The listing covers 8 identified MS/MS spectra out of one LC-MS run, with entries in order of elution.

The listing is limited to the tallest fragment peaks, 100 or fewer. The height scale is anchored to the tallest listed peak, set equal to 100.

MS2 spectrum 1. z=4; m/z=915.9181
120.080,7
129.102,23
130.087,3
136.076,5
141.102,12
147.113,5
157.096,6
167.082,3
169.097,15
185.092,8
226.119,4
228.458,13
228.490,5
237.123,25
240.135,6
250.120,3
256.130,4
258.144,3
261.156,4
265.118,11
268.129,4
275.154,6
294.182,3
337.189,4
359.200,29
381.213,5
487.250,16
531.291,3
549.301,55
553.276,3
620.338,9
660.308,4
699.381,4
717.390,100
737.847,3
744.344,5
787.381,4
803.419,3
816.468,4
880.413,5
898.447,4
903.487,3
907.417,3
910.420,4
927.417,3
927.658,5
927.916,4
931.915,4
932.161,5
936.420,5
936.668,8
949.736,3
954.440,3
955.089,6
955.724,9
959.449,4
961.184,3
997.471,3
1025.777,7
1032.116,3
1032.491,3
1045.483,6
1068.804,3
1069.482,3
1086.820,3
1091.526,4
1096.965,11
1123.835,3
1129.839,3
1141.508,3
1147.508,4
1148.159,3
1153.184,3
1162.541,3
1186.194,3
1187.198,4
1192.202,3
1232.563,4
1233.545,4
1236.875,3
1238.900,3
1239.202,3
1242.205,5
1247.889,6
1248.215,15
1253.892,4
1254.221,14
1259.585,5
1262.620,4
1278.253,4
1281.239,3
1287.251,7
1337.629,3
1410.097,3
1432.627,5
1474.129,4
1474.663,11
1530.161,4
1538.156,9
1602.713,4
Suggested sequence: TYMNGKPLFESSICGDSAADVSQSEENGQKPENK, 90%
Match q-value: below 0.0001 | Measured neutral mass: 3659.643 Da
Interpreted peaks:
- 147.113: y1 +K
- 261.156: y2 +N
- 487.250: y4 +PE
- 1259.585: y11
- 1474.663: y13 +SQ
- 737.847: y13++
- 787.381: y14++ +V
- 880.413: y16++ +AD
- 959.449: y18++ +SA
- 1045.483: y20++ +GD
- 1096.965: y21++ +C
- 1187.198: y33+++
- 265.118: b2 +TY
- 129.102: y1-H2O
- 130.087: y1-NH3
- 907.417: y17-NH3++
- 1337.629: b12-H2O
- 237.123: a2
- 120.080: imm(F)
- 136.076: imm(Y)

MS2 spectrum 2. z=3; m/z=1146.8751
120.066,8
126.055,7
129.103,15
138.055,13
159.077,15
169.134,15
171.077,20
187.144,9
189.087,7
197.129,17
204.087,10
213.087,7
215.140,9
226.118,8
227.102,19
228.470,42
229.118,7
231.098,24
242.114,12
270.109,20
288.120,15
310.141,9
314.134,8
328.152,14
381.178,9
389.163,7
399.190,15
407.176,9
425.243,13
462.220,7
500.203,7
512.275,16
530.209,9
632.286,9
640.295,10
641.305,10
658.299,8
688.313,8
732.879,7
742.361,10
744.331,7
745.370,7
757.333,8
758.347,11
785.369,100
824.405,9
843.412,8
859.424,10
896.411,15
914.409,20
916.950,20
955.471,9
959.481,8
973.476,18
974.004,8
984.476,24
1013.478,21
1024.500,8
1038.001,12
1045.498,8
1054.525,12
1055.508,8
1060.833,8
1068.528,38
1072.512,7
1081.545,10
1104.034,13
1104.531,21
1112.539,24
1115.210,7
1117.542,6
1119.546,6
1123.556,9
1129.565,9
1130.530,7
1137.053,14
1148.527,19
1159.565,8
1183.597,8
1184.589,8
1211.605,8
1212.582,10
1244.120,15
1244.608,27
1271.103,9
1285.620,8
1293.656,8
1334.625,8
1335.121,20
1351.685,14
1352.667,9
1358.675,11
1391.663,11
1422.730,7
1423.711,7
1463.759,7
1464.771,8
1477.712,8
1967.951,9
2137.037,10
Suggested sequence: STAPETAIECTQAPAPASEDEKVVVEPPEGEEK, 90%
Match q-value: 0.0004 | Measured neutral mass: 3437.603 Da
Interpreted peaks:
- 462.220: y4
- 688.313: y6 +PE
- 785.369: y7 +P
- 914.409: y8 +E
- 1013.478: y9 +V
- 1112.539: y10 +V
- 1211.605: y11 +V
- 1967.951: y18
- 984.476: y18++
- 1068.528: y20++ +PA
- 1104.034: y21++ +A
- 1334.625: y25++
- 189.087: b2 +ST
- 658.299: b7
- 129.103: y1-H2O
- 896.411: y8-H2O
- 1159.565: y22-NH3++
- 171.077: b2-H2O
- 242.114: b3-H2O
- 640.295: b7-H2O
- 270.109: int(ASE-H2O)
- 288.120: int(ASE)
- 310.141: int(PET-H2O)
- 328.152: int(PET)
- 381.178: int(PPEG)
- 399.190: int(TAPE)
- 425.243: int(VVEP)
- 500.203: int(PASED)
- 512.275: int(PETAI)
- 1104.531: y21++ isotope
- 1335.121: y25++ isotope

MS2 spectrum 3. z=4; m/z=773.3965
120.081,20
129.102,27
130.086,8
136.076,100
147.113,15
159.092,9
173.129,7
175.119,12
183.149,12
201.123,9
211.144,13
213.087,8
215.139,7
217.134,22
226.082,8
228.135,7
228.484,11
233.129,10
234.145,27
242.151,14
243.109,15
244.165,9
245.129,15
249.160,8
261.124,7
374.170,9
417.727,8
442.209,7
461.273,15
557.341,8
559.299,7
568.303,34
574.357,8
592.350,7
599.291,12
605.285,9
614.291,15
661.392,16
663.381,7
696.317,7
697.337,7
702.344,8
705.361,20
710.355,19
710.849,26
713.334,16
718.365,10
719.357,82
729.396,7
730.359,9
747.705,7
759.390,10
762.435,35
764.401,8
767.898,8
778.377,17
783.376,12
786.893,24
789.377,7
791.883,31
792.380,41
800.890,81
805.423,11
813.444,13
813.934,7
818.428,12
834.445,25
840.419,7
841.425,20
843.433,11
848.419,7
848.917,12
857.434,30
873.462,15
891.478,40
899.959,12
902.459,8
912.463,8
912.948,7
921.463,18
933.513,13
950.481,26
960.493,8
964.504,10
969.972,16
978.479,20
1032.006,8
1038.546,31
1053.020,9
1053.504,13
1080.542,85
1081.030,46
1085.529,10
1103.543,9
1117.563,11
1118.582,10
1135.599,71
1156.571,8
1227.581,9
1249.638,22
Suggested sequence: QGREQNKPDSSPLYIQNPFETSLNISK, 99%
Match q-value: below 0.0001 | Measured neutral mass: 3089.557 Da
Interpreted peaks:
- 147.113: y1 +K
- 234.145: y2 +S
- 461.273: y4 +NI
- 574.357: y5 +L
- 661.392: y6 +S
- 762.435: y7 +T
- 891.478: y8 +E
- 1038.546: y9 +F
- 1135.599: y10 +P
- 568.303: y10++
- 1249.638: y11 +N
- 599.291: b5
- 713.334: b6 +N
- 841.425: b7 +K
- 1053.504: b9 +PD
- 1227.581: b11 +SS
- 614.291: b11++
- 442.209: b12+++ +P
- 719.357: b13++ +L
- 800.890: b14++ +Y
- 857.434: b15++ +I
- 921.463: b16++ +Q
- 978.479: b17++ +N
- 129.102: y1-H2O
- 130.086: y1-NH3
- 873.462: y8-H2O
- 1118.582: y10-NH3
- 559.299: y10-H2O++
- 818.428: y14-H2O++
- 605.285: b11-H2O++
- 710.355: b13-H2O++
- 710.849: b13-NH3++
- 791.883: b14-H2O++
- 792.380: b14-NH3++
- 848.419: b15-H2O++
- 848.917: b15-NH3++
- 912.463: b16-H2O++
- 912.948: b16-NH3++
- 969.972: b17-NH3++
- 173.129: int(SL-CO)
- 183.149: int(PL-CO)
- 201.123: int(SL)
- 211.144: int(PL)
- 213.087: int(PD)
- 217.134: int(PF-CO)
- 228.135: int(LN)
- 242.151: int(IQ)
- 243.109: int(QN)
- 245.129: int(PF)
- 374.170: int(PFE)
- 729.396: int(PLYIQN)
- 120.081: imm(F)
- 136.076: imm(Y)

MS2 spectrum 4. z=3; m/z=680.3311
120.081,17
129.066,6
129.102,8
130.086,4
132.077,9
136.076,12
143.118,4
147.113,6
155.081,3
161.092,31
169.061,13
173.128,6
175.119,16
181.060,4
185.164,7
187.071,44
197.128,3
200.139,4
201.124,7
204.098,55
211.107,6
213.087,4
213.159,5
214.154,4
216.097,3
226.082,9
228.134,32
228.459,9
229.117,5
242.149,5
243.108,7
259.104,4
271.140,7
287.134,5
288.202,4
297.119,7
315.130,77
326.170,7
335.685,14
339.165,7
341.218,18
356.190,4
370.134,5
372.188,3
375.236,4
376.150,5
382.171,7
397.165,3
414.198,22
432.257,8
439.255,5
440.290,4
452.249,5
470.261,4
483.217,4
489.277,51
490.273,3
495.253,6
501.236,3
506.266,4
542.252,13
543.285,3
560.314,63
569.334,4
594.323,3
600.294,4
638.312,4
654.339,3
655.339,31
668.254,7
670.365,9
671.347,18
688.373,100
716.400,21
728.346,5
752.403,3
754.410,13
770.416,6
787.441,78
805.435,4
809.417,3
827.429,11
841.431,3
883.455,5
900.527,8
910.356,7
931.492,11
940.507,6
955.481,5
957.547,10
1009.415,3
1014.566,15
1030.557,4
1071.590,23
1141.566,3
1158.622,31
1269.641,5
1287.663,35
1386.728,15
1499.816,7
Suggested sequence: NQPDYYEVVSQPIDLMK, 90%
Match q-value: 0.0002 | Measured neutral mass: 2037.971 Da
Interpreted peaks:
- 147.113: y1 +K
- 506.266: y4 +DLM
- 716.400: y6 +PI
- 931.492: y8 +SQ
- 1030.557: y9 +V
- 243.108: b2 +NQ
- 910.356: b7
- 1009.415: b8 +V
- 129.102: y1-H2O
- 130.086: y1-NH3
- 827.429: y7-NH3
- 226.082: b2-NH3
- 136.076: imm(Y)

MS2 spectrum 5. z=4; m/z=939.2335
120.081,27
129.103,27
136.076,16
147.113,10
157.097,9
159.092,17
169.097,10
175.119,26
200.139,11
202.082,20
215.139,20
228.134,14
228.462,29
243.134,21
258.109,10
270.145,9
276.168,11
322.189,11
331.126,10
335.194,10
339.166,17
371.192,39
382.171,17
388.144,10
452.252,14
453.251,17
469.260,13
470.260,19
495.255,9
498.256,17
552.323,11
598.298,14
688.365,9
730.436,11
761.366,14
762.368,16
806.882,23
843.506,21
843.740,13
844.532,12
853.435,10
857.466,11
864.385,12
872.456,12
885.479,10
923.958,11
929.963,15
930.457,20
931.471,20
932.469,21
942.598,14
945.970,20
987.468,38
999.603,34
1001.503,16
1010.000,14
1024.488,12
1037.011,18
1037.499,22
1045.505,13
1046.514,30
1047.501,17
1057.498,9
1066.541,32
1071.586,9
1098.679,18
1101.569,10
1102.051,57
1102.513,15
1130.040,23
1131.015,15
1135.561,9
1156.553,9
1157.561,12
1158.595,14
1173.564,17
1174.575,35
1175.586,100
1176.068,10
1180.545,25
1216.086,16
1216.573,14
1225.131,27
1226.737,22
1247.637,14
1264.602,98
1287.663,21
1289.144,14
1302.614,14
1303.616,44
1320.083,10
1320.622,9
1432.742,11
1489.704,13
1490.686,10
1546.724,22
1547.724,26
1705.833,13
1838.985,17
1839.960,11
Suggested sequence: KGNIFIGIVGVQPATGEVVFDSFQDSASRSELETR, 90%
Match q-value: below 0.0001 | Measured neutral mass: 3752.905 Da
Interpreted peaks:
- 175.119: y1 +R
- 276.168: y2 +T
- 1135.561: y10
- 806.882: y14++
- 864.385: y15++ +D
- 987.468: y17++ +VF
- 1037.011: y18++ +V
- 1130.040: y20++ +GE
- 1180.545: y21++ +T
- 1216.086: y22++ +A
- 1264.602: y23++ +P
- 730.436: b7
- 843.506: b8 +I
- 999.603: b10 +VG
- 1098.679: b11 +V
- 1226.737: b12 +Q
- 1071.586: b21++
- 1432.742: b28++
- 872.456: y7-H2O
- 169.097: b2-NH3
- 270.145: int(PAT)
- 120.081: imm(F)
Another precursor seems to contribute: NSEGWEQNGLYEFFR [z=2] - b2 202.082, y2 322.189, b3 331.126, y3 469.260, y4 598.298, y5 761.366, y7 931.471, y10 1302.614

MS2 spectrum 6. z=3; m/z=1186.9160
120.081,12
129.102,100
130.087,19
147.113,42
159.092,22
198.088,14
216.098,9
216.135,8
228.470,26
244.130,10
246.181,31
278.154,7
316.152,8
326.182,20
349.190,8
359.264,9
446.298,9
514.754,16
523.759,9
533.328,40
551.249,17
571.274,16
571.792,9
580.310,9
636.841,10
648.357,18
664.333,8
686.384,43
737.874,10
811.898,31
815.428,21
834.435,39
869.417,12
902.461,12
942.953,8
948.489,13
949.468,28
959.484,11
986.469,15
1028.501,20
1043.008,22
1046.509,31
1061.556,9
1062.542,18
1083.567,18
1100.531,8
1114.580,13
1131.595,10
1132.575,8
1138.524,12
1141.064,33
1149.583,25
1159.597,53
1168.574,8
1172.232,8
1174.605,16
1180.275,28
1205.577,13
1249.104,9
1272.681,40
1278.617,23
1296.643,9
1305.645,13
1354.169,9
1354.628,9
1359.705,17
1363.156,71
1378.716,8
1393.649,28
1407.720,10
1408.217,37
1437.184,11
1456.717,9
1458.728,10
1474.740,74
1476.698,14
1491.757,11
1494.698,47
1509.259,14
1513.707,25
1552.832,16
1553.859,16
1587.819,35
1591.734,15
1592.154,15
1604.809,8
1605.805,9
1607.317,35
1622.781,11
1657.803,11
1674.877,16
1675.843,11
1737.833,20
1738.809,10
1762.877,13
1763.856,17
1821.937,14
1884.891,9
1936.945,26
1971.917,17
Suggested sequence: RLSTIDESGSILSDISFDKTDESLDWDSSLVK, 99%
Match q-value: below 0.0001 | Measured neutral mass: 3557.726 Da
Interpreted peaks:
- 147.113: y1 +K
- 246.181: y2 +V
- 359.264: y3 +L
- 446.298: y4 +S
- 533.328: y5 +S
- 648.357: y6 +D
- 834.435: y7 +W
- 949.468: y8 +D
- 1062.542: y9 +L
- 1149.583: y10 +S
- 1278.617: y11 +E
- 1393.649: y12 +D
- 1494.698: y13 +T
- 1622.781: y14 +K
- 811.898: y14++
- 1737.833: y15 +D
- 869.417: y15++
- 1884.891: y16 +F
- 942.953: y16++
- 1971.917: y17 +S
- 986.469: y17++
- 1043.008: y18++ +I
- 1100.531: y19++ +D
- 1437.184: y26++
- 686.384: b6
- 815.428: b7 +E
- 902.461: b8 +S
- 959.484: b9 +G
- 1046.509: b10 +S
- 523.759: b10++
- 1159.597: b11 +I
- 580.310: b11++
- 1272.681: b12 +L
- 636.841: b12++
- 1359.705: b13 +S
- 1474.740: b14 +D
- 737.874: b14++
- 1587.819: b15 +I
- 1674.877: b16 +S
- 1821.937: b17 +F
- 1936.945: b18 +D
- 1083.567: b20++ +KT
- 1141.064: b21++ +D
- 1205.577: b22++ +E
- 1249.104: b23++ +S
- 1305.645: b24++ +L
- 1363.156: b25++ +D
- 1513.707: b27++ +WD
- 129.102: y1-H2O
- 130.087: y1-NH3
- 1476.698: y13-H2O
- 1604.809: y14-H2O
- 1028.501: b10-H2O
- 514.754: b10-H2O++
- 571.792: b11-NH3++
- 1456.717: b14-H2O
- 1657.803: b16-NH3
- 1296.643: b24-H2O++
- 1354.169: b25-H2O++
- 1354.628: b25-NH3++
- 1591.734: b29-H2O++
- 1131.595: a11
- 216.135: int(DK-CO)
- 244.130: int(DK)
- 316.152: int(LSD)
- 120.081: imm(F)
- 159.092: imm(W)
- 1605.805: y14-H2O isotope

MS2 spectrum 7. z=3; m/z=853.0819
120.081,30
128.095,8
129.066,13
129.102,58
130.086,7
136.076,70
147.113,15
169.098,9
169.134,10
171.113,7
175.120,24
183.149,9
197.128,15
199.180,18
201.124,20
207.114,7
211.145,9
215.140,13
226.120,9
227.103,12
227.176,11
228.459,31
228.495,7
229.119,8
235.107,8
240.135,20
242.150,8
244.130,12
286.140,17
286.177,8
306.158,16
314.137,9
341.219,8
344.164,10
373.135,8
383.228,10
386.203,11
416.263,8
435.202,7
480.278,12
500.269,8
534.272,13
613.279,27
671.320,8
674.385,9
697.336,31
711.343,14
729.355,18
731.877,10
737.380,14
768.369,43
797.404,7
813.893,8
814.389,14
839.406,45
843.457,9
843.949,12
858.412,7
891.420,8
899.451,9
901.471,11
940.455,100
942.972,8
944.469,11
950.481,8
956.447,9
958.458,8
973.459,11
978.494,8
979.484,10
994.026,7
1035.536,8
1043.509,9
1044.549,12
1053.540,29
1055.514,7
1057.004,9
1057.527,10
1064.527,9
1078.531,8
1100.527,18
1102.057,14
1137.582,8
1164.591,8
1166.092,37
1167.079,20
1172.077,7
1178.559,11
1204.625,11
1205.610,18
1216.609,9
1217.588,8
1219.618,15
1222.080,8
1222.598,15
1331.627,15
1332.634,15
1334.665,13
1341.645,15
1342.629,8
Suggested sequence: EKQPM[Oxidation]VPESLADYITAAYVEMR, 99%
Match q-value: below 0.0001 | Measured neutral mass: 2556.224 Da
Interpreted peaks:
- 175.120: y1 +R
- 306.158: y2 +M
- 435.202: y3 +E
- 534.272: y4 +V
- 697.336: y5 +Y
- 768.369: y6 +A
- 839.406: y7 +A
- 940.455: y8 +T
- 1053.540: y9 +I
- 1216.609: y10 +Y
- 1331.627: y11 +D
- 386.203: b3 +EKQ
- 729.355: b6 +PM[Oxidation]V
- 1341.645: b12
- 671.320: b12++
- 1035.536: y9-H2O
- 1205.610: y21-H2O++
- 240.135: b2-H2O
- 711.343: b6-H2O
- 978.494: b9-CH4SO
- 226.120: int(TAA-H2O)
- 244.130: int(TAA)
- 286.177: int(ITA)
- 314.137: int(PES)
- 344.164: int(PM[Oxidation]V)
- 613.279: int(PESLAD)
- 136.076: imm(Y)
- 1332.634: y11 isotope

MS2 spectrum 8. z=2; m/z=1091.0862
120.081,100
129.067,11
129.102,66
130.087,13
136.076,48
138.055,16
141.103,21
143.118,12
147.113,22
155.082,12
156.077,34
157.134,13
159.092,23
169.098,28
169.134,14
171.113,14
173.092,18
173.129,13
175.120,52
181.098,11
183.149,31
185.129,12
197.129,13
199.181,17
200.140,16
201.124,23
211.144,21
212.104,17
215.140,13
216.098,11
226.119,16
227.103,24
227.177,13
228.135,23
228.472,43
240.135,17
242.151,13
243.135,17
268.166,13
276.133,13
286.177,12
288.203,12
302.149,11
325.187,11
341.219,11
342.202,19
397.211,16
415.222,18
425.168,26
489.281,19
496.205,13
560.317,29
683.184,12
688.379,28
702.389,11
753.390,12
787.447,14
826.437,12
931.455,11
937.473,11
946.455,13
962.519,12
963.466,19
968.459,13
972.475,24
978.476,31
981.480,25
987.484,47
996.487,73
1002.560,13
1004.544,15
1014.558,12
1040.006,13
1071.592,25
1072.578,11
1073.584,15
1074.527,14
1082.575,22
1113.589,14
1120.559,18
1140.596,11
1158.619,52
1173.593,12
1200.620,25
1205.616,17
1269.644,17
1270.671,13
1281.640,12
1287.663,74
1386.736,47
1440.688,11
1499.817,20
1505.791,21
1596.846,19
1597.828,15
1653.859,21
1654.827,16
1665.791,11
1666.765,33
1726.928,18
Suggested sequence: TAIELGPLWSSSLFNTGFLK, 99%
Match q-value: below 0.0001 | Measured neutral mass: 2180.158 Da
Interpreted peaks:
- 147.113: y1 +K
- 826.437: y7
- 1113.589: y10 +SSL
- 1200.620: y11 +S
- 1499.817: y13 +LW
- 1596.846: y14 +P
- 1653.859: y15 +G
- 173.092: b2 +TA
- 286.177: b3 +I
- 415.222: b4 +E
- 129.102: y1-H2O
- 130.087: y1-NH3
- 155.082: b2-H2O
- 268.166: b3-H2O
- 397.211: b4-H2O
- 1082.575: prec-NH3++
- 120.081: imm(F)
- 159.092: imm(W)

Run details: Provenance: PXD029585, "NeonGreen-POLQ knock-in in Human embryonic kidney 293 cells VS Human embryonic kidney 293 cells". The sample comes from Homo sapiens. Pull-down of endogenously NeonGreen-tagged DNA polymerase theta (Polθ) from nuclear extracts of HEK-293T knock-in cells to identify its binding partners, compared with the same beads incubated in extracts of untagged parental HEK cells. The study addresses how Polθ repairs DNA double-strand breaks in mitosis and interacts with homologous recombination proteins; three independent experiments were analysed. Sample conditions: strain: HEK-293T; material: nuclear extract; extract: mNeonGreen-Trap immunoprecipitation. The proteins were cleaved with trypsin. The instrument in this experiment was Orbitrap Exploris 480; ions were fragmented by HCD.